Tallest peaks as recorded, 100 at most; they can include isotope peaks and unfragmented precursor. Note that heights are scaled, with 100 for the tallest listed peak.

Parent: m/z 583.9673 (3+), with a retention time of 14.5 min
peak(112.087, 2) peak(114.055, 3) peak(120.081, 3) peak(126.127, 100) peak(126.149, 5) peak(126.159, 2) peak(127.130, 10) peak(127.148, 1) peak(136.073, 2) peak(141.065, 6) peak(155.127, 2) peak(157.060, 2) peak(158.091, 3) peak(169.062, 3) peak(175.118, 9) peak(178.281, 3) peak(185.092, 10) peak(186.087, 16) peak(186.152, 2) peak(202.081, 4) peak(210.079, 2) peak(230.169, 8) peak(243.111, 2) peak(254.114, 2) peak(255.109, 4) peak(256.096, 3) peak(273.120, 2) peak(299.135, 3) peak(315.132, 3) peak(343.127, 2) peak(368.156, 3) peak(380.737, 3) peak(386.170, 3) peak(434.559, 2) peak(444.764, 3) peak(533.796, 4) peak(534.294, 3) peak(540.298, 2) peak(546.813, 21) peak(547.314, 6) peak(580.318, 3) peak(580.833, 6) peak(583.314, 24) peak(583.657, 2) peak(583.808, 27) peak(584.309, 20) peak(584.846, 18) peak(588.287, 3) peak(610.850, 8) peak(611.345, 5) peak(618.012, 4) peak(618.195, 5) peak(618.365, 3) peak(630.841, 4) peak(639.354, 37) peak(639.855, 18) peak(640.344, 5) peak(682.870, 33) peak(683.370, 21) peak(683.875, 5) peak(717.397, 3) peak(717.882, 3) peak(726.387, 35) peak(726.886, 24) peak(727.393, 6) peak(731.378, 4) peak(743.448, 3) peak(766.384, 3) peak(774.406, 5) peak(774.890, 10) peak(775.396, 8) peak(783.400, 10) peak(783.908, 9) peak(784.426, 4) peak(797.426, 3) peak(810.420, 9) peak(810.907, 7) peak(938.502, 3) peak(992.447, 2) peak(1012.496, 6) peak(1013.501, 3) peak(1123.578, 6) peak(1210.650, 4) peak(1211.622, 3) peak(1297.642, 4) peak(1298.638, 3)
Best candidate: [Acetyl]-AANSSGQGFQNK[TMT6plex]NR (99%)
Modifications: acetylation on the N-terminus and a TMT 6/10/11-plex tag on K12
Molecular formula: C69[13C]4H117N24[15N]O25
Theoretical neutral mass: 1748.8757 Da
Precursor error: +2.5 ppm
Share of listed intensity explained: 67%
Bonds covered: 11 of 13
From protein: SOSS complex subunit C (INIP, Q9NRY2)
Location: 2-15
Protein's organism: Homo sapiens
Neutral mass: 1748.880 Da
Stretches of unproven order: G8-F9, N11-K12
Assignments: 175.118 = y1 | 380.737 = y4(2+) | 444.764 = y5(2+) | 546.813 = y7(2+) | 610.850 = y8(2+) | 639.354 = y9(2+) | 682.870 = y10(2+) | 726.387 = y11(2+) | 783.400 = y12(2+) | 114.055 = b1 | 185.092 = b2 | 299.135 = b3 | 386.170 = b4 | 731.378 = b12(2+) | 158.091 = y1-17 | 743.448 = y4-17 | 630.841 = y9-17(2+) | 717.882 = y11-17(2+) | 774.406 = y12-18(2+) | 774.890 = y12-17(2+) | 810.420 = y13-17(2+) | 368.156 = b4-18 | 186.087 = internal AN | 243.111 = internal QN | 255.109 = internal ANS-18 | 273.120 = internal ANS | 112.087 = Imm-R-17 | 120.081 = Imm-F | 230.169 = cleaved tag | 126.127 = reporter | 127.130 = reporter | 547.314 = y7(2+)+i | 639.855 = y9(2+)+i | 683.370 = y10(2+)+i | 683.875 = y10(2+)+2i | 726.886 = y11(2+)+i | 727.393 = y11(2+)+2i | 775.396 = y12-17(2+)+i | 783.908 = y12(2+)+i

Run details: The study covers Homo sapiens and Rattus norvegicus. The digestion used Arg-C. The mass spectrometer used was Orbitrap Fusion Lumos, with HCD as the fragmentation method.